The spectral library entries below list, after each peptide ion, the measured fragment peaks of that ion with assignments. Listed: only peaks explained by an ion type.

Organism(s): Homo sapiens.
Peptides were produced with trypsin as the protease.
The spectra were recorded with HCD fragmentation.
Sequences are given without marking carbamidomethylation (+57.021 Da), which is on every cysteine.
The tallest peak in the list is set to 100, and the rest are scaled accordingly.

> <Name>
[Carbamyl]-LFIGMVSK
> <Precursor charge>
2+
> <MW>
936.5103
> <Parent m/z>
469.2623
idx	Mass	abundance	ion
1	120.081	72	F immonium
2	129.102	89	a1
3	130.086	8	y1-NH3
4	147.113	13	y1
5	157.097	51	b1
6	161.074	6	int GM-CO
7	171.113	5	int IG
8	187.108	8	int VS
9	189.069	13	int GM
10	216.134	13	y2-H2O
11	233.165	58	int FI-CO
12	234.145	76	y2
13	261.160	24	int FI
14	288.137	14	int GMV
15	302.153	25	int IGM
16	304.166	22	b2
17	315.203	6	y3-H2O
18	318.181	32	int FIG
19	333.213	40	y3
20	375.169	8	int GMVS
21	401.222	7	int IGMV
22	449.223	10	int FIGM
23	464.253	14	y4
24	474.270	4	b4
25	503.269	5	y5-H2O
26	521.275	100	y5
27	634.359	70	y6
28	781.428	39	y7
Conf.: 0.99

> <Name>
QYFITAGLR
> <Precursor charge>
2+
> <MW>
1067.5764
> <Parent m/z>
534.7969
idx	Mass	abundance	ion
1	120.081	53	F immonium
2	136.076	10	Y immonium
3	158.092	3	y1-NH3
4	175.119	13	y1
5	215.139	4	int IT
6	233.165	11	int FI-CO
7	261.160	3	int FI
8	264.134	26	a2
9	274.119	29	b2-H2O
10	275.101	3	b2-NH3
11	292.129	11	b2
12	328.198	4	y3-NH3
13	345.225	13	y3
14	399.234	2	y4-NH3
15	416.262	26	y4
16	421.186	12	b3-H2O
17	422.171	14	b3-NH3
18	439.197	8	b3
19	500.284	3	y5-NH3
20	517.310	100	y5
21	525.791	59	precursor-H2O++
22	612.383	2	y6-H2O
23	630.394	55	y6
24	636.302	2	b5-NH3
25	777.462	87	y7
26	940.526	8	y8
Conf.: 0.99

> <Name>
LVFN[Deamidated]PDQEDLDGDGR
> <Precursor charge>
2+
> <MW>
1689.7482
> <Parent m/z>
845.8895
idx	Mass	abundance	ion
1	120.082	22	F immonium
2	175.120	5	y1
3	185.166	85	a2
4	213.089	11	int N[Deamidated]P
5	213.161	68	b2
6	232.142	43	y2
7	263.104	7	int FN[Deamidated]
8	341.148	10	int PDQ
9	360.230	6	b3
10	362.173	5	int VFN[Deamidated]
11	404.192	37	y4
12	470.191	5	int PDQE
13	475.259	10	b4
14	519.219	15	y5
15	585.223	9	int PDQED
16	599.754	6	y11-H2O++
17	600.252	11	y11-NH3++
18	608.762	86	y11++
19	632.305	22	y6
20	666.276	9	y12++
21	747.331	24	y7
22	876.376	21	y8
23	987.415	11	y9-NH3
24	1004.437	23	y9
25	1119.465	16	y10
26	1216.517	100	y11
27	1331.545	22	y12
28	1478.620	18	y13
Conf.: 0.99

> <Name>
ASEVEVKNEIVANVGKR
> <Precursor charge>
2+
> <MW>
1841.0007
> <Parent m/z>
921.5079
idx	Mass	abundance	ion
1	102.056	21	E immonium
2	141.066	20	b2-H2O
3	159.077	19	b2
4	175.119	40	y1
5	199.071	13	int SE-H2O
6	201.124	16	int EV-CO
7	211.108	9	int EV-H2O
8	217.082	14	int SE
9	228.171	10	int VK
10	229.119	31	int EV
11	270.109	67	b3-H2O
12	288.119	47	b3
13	316.150	12	int SEV
14	359.193	13	a4
15	360.237	14	y3
16	369.176	10	b4-H2O
17	387.188	30	b4
18	445.195	9	int SEVE
19	488.237	9	a5
20	498.220	17	b5-H2O
21	516.231	29	b5
22	573.347	16	y5
23	614.361	13	y11++
24	644.386	38	y6
25	743.454	43	y7
26	856.537	39	y8
27	913.002	9	precursor-NH3++
28	985.581	38	y9
29	1082.600	19	y10-NH3
30	1099.624	100	y10
31	1227.718	71	y11
32	1326.787	28	y12
33	1455.831	22	y13
Conf.: 0.99

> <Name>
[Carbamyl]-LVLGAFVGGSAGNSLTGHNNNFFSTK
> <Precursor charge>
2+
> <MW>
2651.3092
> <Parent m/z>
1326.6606
idx	Mass	abundance	ion
1	120.081	21	F immonium
2	129.102	42	a1
3	130.087	3	y1-NH3
4	147.113	8	y1
5	157.097	55	b1
6	171.113	5	int LG
7	185.165	7	int VL-CO
8	213.160	6	int VL
9	228.171	7	a2
10	242.150	11	int LGA
11	248.160	5	y2
12	256.166	79	b2
13	270.182	11	int VLG
14	276.134	11	int GAF
15	335.193	14	y3
16	341.219	10	int VLGA
17	369.250	31	b3
18	426.272	100	b4
19	482.262	10	y4
20	497.309	46	b5
21	644.375	6	b6
22	954.436	3	y8-NH3
23	971.458	10	y8
24	1108.520	8	y9
25	1165.545	9	y10
26	1266.583	6	y11
Conf.: 0.99

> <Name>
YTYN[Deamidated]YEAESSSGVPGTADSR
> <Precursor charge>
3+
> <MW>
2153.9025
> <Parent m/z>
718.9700
idx	Mass	abundance	ion
1	102.055	3	E immonium
2	127.087	5	int PG-CO
3	136.076	11	Y immonium
4	155.081	5	int PG
5	175.119	4	y1
6	237.123	4	a2
7	262.151	28	y2
8	265.118	5	b2
9	343.166	10	y7-H2O++
10	352.171	29	y7++
11	442.192	6	int PGTAD
12	549.264	5	y5
13	606.284	16	y6
14	685.325	3	y7-H2O
15	703.336	100	y7
16	706.270	3	b5
17	835.313	3	b6
18	859.427	5	y9
19	888.341	3	b7-H2O
20	1335.498	4	b12-H2O
21	1353.512	3	b12
Conf.: 0.90